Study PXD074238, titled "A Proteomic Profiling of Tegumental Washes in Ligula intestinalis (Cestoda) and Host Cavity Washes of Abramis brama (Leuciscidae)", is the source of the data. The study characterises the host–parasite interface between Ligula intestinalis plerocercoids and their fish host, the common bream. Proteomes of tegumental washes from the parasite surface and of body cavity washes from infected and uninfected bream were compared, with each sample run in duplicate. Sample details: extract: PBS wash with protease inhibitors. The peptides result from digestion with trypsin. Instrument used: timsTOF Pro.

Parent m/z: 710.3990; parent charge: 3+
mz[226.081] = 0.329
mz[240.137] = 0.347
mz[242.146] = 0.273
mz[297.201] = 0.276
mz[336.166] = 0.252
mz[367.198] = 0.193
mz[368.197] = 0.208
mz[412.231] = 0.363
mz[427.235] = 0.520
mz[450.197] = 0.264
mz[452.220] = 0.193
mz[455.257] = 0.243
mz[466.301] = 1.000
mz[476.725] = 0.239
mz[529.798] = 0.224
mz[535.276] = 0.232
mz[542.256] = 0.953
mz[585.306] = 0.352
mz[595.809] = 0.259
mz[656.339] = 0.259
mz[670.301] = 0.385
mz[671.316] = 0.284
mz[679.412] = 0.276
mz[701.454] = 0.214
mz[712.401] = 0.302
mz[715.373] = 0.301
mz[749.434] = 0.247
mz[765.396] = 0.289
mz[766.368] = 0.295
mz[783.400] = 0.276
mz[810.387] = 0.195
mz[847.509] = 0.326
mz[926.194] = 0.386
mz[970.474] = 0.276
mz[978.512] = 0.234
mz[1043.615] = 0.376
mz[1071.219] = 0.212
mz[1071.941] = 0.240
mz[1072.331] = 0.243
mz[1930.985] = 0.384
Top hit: QVENAKLFGVPVVVAVNAFK (confidence 60%) or other (confidence 40%)
Neutral mass: 2128.175 Da
Fragment assignments:
y4^2: 240.137
b5: 542.256
y8: 847.509
y10: 1043.615